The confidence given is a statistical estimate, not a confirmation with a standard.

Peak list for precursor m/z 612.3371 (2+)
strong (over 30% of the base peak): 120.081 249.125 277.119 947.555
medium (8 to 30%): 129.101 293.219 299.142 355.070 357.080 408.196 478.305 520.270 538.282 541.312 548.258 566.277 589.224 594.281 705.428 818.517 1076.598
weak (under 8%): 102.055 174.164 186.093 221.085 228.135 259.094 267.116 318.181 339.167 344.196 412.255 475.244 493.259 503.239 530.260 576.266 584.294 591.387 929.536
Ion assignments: 102.055: E immonium; 120.081: F immonium; 129.101: y1-H2O; 228.135: internal LN; 249.125: a2; 259.094: internal EE; 277.119: b2; 412.255: internal LNLA; 478.305: y4; 591.387: y5; 705.428: y6; 818.517: y7; 929.536: y8-H2O; 947.555: y8; 1076.598: y9
Putative peptide: FEELNLALFK [secure, 99%]
PTMs: none; Chemical formula: C59H90N12O16; Precursor mass error: -0.1 ppm; Matched intensity: 57%; Bonds covered: 6 of 9; Neutral mass: 1222.660 Da; Residues whose order the peaks leave open: A7-K10

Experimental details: Proteins were subjected to digestion with trypsin.